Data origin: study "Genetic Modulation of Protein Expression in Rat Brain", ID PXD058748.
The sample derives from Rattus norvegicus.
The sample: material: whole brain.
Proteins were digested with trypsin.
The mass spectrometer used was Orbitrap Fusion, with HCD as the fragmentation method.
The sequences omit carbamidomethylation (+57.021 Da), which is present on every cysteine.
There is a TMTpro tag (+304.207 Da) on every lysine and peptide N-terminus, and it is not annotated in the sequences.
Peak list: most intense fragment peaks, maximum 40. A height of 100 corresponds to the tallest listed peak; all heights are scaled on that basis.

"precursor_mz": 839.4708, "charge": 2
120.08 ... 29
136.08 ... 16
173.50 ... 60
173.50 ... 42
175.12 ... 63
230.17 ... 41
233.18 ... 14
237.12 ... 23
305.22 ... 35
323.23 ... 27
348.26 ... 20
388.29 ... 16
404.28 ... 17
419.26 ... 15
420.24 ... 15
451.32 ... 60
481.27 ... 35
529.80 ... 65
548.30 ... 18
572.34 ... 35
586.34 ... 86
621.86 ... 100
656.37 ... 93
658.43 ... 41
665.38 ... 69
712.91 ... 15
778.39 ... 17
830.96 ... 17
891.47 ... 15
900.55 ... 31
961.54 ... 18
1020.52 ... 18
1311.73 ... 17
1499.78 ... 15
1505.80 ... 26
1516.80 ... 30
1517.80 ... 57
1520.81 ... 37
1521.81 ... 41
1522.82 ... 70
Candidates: {"NETEIELGSLLR": 0.99}
Elemental formula: C66[13C]7H125N17[15N]2O25; Monoisotopic mass: 1676.9270 Da; Precursor mass error: +0.1 ppm; Intensity explained: 19%; Backbone bonds with an ion: 6 of 11; Protein match: Serine/threonine-protein kinase ATR (Atr, D3Z822); Residues: 1059-1070; Neutral mass: 1676.927 Da
Annotation: 175.12 -> y1+, 305.22 -> cleaved tag, 419.26 -> b1+, 548.30 -> b2+, 658.43 -> y6+, 778.39 -> b4+, 830.96 -> parent-NH3++, 891.47 -> b5+, 900.55 -> y8+, 1020.52 -> b6+